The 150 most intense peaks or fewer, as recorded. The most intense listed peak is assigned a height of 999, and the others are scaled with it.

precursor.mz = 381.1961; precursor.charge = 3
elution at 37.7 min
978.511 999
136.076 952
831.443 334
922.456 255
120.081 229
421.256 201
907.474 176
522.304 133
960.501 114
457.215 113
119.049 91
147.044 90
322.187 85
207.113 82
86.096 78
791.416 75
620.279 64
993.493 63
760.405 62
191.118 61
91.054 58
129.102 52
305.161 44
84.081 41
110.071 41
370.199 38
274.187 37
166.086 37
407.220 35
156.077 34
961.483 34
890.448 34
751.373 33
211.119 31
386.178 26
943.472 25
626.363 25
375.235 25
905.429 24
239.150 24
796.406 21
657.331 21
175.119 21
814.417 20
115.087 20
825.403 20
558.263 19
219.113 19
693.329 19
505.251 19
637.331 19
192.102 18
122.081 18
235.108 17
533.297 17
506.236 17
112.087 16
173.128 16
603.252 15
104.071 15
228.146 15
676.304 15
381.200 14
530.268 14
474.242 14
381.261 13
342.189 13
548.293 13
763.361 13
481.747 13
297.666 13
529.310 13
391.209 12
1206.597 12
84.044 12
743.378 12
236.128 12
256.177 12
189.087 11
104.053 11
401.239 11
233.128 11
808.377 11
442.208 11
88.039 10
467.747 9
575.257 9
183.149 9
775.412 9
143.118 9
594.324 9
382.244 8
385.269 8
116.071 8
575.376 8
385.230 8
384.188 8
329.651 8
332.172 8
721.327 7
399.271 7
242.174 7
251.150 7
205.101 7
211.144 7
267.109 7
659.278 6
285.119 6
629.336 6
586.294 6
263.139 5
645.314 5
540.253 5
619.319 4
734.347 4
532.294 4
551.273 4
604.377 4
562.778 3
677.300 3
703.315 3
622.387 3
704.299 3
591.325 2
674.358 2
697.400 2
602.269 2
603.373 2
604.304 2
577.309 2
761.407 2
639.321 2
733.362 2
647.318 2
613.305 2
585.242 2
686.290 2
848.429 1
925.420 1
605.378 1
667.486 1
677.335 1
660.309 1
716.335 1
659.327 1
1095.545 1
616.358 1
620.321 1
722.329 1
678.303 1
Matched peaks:
978.511  y8
136.076  imm(Y)
120.081  imm(F)
421.256  y3
907.474  y7
522.304  y4
960.501  y8-H2O
457.215  int(ARND)
322.187  y2
207.113  a2
620.279  b5
305.161  y2-NH3
166.086  y1
961.483  y8-NH3
890.448  y7-NH3
751.373  y6
386.178  int(RND)
693.329  a6
505.251  b4
637.331  y5
235.108  b2
112.087  imm(R-NH3)
603.252  b5-NH3
228.146  int(AR)
342.189  int(ARN)
391.209  b3
256.177  int(VR)
88.039  imm(D)
721.327  b6
619.319  y5-H2O
734.347  y6-NH3
703.315  b6-H2O
704.299  b6-NH3
602.269  b5-H2O
733.362  y6-H2O
620.321  y5-H2O isotope
722.329  b6 isotope
Matches:
* YARNDTVRF | confident, 99%
Elemental formula: C50H76N16O15
Precursor error: -1.0 ppm
Share of listed intensity explained: 60%
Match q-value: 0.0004
Organism: Homo sapiens
Measured neutral mass: 1140.566 Da
Order not fixed by the main ion series: none

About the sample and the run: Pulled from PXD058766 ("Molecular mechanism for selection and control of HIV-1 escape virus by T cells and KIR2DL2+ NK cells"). The study's record names Homo sapiens and Human immunodeficiency virus 1. Sample details: strain: CD4.221-C*12:02; material: B lymphoblastoid cells; treatment: HIV-1 NL4-3 PolV472A infection; genotype: virus Pol V472A mutant; time: 3 days post infection; extract: HLA class I peptides (W6/32 immunoprecipitation); fraction: even fraction pool. There was no protease digestion in this experiment. Recorded on Q Exactive HF.